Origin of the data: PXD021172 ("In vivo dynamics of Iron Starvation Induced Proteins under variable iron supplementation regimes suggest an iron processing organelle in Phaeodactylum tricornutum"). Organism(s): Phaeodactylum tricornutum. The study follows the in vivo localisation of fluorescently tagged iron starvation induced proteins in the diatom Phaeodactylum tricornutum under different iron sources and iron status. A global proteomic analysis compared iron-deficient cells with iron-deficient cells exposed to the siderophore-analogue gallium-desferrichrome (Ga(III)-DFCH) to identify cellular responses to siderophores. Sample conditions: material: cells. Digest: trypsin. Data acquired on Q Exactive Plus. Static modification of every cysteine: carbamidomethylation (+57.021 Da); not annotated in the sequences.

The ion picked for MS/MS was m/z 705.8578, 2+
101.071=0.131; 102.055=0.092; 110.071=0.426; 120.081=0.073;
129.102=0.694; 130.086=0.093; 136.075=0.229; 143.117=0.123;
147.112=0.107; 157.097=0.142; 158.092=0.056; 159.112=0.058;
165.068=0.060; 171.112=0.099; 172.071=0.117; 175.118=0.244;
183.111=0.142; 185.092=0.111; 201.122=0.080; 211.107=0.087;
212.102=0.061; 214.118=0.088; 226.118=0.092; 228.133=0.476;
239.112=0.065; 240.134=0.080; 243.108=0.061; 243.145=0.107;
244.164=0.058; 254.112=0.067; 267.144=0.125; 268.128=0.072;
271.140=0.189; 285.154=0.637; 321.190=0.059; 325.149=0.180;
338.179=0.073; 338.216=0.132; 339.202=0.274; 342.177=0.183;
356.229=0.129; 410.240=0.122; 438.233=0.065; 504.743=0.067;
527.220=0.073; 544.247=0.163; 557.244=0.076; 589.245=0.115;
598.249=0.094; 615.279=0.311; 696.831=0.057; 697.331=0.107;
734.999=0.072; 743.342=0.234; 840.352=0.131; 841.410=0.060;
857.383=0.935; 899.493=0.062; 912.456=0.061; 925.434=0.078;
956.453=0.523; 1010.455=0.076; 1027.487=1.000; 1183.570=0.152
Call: LNGVAVNQAH[Oxidation]TRD - likely, 70%
Precursor neutral mass: 1409.701 Da
Identified fragments: 101.071 (imm Q) | 110.071 (imm H) | 129.102 (internal-GV-28) | 143.117 (internal-VA-28) | 157.097 (internal-GV) | 171.112 (internal-VA) | 172.071 (internal-NG) | 211.107 (b2-17) | 214.118 (internal-VN) | 228.133 (b2) | 243.108 (internal-NQ) | 267.144 (b3-18) | 268.128 (b3-17) | 271.140 (internal-NGV) | 285.154 (b3) | 342.177 (internal-VNQ) | 438.233 (b5-17) | 527.220 (y4-17) | 544.247 (y4) | 598.249 (y5-17) | 615.279 (y5) | 743.342 (y6) | 840.352 (y7-17) | 857.383 (y7) | 956.453 (y8) | 1010.455 (y9-17) | 1027.487 (y9) | 1183.570 (y11)